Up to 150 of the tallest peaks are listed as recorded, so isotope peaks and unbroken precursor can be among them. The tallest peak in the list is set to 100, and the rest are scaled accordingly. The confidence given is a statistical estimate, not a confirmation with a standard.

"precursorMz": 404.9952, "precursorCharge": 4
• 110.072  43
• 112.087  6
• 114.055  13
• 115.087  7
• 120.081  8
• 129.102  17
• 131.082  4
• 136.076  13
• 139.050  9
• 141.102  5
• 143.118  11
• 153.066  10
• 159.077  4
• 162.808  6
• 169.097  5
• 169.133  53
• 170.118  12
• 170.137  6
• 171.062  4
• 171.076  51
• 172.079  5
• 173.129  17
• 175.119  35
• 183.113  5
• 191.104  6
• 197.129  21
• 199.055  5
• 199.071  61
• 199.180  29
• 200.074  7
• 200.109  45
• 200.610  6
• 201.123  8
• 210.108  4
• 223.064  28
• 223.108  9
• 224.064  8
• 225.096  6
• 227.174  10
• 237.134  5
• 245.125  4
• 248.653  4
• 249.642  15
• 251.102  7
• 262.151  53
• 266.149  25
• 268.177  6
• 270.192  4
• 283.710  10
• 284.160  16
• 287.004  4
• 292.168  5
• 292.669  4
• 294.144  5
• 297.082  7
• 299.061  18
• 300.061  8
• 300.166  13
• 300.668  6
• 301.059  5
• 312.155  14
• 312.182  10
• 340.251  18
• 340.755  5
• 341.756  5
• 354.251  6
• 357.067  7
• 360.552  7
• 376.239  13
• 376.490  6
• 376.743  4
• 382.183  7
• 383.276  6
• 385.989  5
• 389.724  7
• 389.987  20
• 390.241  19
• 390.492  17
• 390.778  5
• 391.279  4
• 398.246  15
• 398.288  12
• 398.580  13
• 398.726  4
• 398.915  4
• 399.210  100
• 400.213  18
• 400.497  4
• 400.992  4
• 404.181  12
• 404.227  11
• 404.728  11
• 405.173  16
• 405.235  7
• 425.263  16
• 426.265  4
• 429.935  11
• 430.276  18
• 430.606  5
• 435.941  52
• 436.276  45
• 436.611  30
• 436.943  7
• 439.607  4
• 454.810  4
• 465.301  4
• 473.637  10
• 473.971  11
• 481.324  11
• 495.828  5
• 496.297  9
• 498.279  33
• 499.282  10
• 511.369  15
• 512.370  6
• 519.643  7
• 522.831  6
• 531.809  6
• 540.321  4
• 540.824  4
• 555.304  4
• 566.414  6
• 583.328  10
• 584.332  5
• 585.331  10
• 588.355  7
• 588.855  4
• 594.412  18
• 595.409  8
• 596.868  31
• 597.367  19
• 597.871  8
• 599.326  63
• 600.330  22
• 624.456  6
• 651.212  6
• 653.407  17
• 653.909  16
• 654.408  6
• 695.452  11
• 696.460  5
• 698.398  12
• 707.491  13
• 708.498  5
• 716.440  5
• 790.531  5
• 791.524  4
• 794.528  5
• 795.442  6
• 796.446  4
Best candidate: [Delta:H(2)C(2)]-DGLIIRKPVTVHSR (very likely)
PTMs: an acetaldehyde adduct on the N-terminus | Calculated monoisotopic mass: 1615.9522 Da | Share of listed intensity explained: 63% | Backbone bonds with an ion: 11 of 13 | Protein match: Large ribosomal subunit protein eL19 (RPL19, P84098) | Position in protein: 47-60 | Precursor neutral mass: 1615.952 Da
Fragment annotation:
mz,ion
175.119,y1+
262.151,y2+
399.210,y3+
200.109,y3++
498.279,y4+
249.642,y4++
599.326,y5+
300.166,y5++
698.398,y6+
795.442,y7+
540.321,y9++
360.552,y9+++
596.868,y10++
398.246,y10+++
653.407,y11++
435.941,y11+++
473.637,y12+++
199.071,b2+
312.155,b3+
245.125,y2-NH3+
382.183,y3-NH3+
191.104,y3-H2O++
531.809,y9-NH3++
588.355,y10-NH3++
294.144,b3-H2O+
114.055,a1+
171.076,a2+
284.160,a3+
169.133,int PV-CO
173.129,int VT-CO
183.113,int VT-H2O
197.129,int PV
199.180,int LI-CO
201.123,int VT
225.096,int HS
227.174,int LI
237.134,int VH
270.192,int IR
383.276,int IIR
398.288,int IRK
481.324,int RKPV
511.369,int IIRK
110.072,Imm-H
112.087,Imm-R-NH3
170.137,int PV-CO iso1
172.079,a2+ iso1
200.074,b2+ iso1
200.610,y3++ iso1
300.668,y5++ iso1
398.580,y10+++ iso1
398.915,y10+++ iso2
400.213,y3+ iso1
436.276,y11+++ iso1
436.611,y11+++ iso2
436.943,y11+++ iso3
473.971,y12+++ iso1
499.282,y4+ iso1
512.370,int IIRK iso1
540.824,y9++ iso1
588.855,y10-NH3++ iso1
597.367,y10++ iso1
597.871,y10++ iso2
600.330,y5+ iso1
653.909,y11++ iso1
654.408,y11++ iso2
796.446,y7+ iso1

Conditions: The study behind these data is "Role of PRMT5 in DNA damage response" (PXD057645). Origin (species): Homo sapiens. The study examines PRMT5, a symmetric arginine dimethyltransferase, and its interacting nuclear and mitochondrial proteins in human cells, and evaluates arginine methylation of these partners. Conditions of this sample: treatment: untreated. The protein sample was treated with trypsin for digestion. Instrument: Orbitrap Exploris 240, HCD.